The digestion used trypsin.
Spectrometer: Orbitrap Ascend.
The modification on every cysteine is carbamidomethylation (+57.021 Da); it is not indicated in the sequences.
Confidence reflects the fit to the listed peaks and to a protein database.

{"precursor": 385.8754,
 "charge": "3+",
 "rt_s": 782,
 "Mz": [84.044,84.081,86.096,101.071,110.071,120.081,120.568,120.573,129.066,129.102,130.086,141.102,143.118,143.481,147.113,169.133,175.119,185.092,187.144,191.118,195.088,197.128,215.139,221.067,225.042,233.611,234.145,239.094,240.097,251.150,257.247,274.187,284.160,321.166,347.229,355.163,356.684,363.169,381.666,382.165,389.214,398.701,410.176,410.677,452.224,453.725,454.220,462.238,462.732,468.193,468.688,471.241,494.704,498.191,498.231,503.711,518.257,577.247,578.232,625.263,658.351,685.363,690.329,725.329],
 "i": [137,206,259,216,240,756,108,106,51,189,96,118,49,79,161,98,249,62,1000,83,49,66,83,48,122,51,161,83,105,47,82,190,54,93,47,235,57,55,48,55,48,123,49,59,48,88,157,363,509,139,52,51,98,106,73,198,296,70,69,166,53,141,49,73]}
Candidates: {"TIQQSNHLSK": 0.99}
Mods: none; Precursor mass error: -0.0 ppm; Explained intensity: 45%; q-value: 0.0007; Precursor neutral mass: 1154.604 Da; Order not fixed by the main ion series: T1-I2, S5-H7
Peak annotations: 147.113 [y1 +K]; 234.145 [y2 +S]; 347.229 [y3 +L]; 685.363 [y6 +SNH]; 471.241 [y8^2 +QQ]; 215.139 [b2 +TI]; 129.102 [y1-18]; 130.086 [y1-17]; 398.701 [y7-17^2]; 462.238 [y8-18^2]; 462.732 [y8-17^2]; 197.128 [b2-18]; 187.144 [a2]; 452.224 [int. SNHL]; 84.044 [imm. Q-17]; 84.081 [imm. K-17]; 86.096 [imm. L/I]; 101.071 [imm. Q]; 110.071 [imm. H]